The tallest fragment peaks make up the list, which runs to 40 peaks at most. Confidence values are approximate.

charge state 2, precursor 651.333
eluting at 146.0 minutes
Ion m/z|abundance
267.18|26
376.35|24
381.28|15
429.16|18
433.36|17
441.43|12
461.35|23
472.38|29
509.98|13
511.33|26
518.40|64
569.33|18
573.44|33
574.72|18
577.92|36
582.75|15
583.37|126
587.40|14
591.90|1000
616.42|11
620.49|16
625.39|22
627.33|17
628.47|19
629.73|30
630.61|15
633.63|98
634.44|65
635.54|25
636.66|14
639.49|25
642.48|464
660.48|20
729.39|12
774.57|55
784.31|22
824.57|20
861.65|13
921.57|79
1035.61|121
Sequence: [TMT6plex]-ELTSNFNFT (prob. 0.99)
Chemical formula: C56[13C]4H89N12[15N]O19
Theoretical neutral mass: 1300.6502 Da
Intensity explained: 16%
Backbone bonds with an ion: 6 of 8
Source protein: Homeobox protein Hox-C10 (HOXC10, Q9NYD6)
Position in protein: 334-342
Measured neutral mass: 1300.651 Da
Order taken from the database: E1-L2, F8-T9
Explained peaks: y2 = 267.18 | y3 = 381.28 | b2 = 472.38 | b3 = 573.44 | b4 = 660.48 | b5 = 774.57 | b6 = 921.57 | b7 = 1035.61 | y4-17 = 511.33 | y5-17 = 625.39

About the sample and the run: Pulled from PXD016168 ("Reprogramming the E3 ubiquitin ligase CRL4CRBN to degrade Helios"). This sample is of Homo sapiens origin. Digestion of the proteins employed trypsin. Fragmentation by CID; spectra measured on Orbitrap Fusion Lumos. Fragment masses are of low resolution, good to about 0.5 m/z.